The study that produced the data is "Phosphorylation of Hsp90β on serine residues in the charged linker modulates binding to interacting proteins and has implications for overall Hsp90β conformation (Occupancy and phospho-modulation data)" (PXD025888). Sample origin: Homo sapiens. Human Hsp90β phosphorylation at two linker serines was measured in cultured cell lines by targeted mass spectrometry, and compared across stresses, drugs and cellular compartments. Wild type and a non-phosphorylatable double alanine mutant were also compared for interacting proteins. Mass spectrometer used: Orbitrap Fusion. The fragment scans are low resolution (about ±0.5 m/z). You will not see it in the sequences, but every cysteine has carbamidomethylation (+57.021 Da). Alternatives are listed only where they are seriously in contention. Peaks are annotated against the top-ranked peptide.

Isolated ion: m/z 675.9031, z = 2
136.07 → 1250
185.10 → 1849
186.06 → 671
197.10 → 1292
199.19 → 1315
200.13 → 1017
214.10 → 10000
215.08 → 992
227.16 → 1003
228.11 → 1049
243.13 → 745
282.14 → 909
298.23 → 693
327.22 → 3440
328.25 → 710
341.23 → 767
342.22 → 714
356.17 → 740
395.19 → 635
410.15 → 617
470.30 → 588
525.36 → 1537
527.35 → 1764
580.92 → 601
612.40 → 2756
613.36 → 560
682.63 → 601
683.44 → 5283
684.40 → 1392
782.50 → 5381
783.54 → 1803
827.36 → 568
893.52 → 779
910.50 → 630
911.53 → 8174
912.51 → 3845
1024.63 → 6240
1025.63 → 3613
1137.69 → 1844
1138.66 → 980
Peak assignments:
185.10	y1
197.10	b2-NH3
214.10	b2
298.23	y2
327.22	b3
525.36	y5
612.40	y6
613.36	y6 iso1
683.44	y7
684.40	y7 iso1
782.50	y8
783.54	y8 iso1
893.52	y9-H2O
911.53	y9
912.51	y9 iso1
1024.63	y10
1025.63	y10 iso1
1137.69	y11
1138.66	y11 iso1
Sequence: VNILEVASGAVLR(+10) (firm)
Modified residues: a heavy SILAC label on R13
Calculated monoisotopic mass: 1349.7906 Da
Error: +0.8 ppm
Intensity explained: 77%
Bonds covered: 9 of 12
From protein: Transducin beta-like protein 3 (TBL3, Q12788)
Position in protein: 47-59
Precursor neutral mass: 1349.792 Da
Stretches of unproven order: V1-N2, G9-V11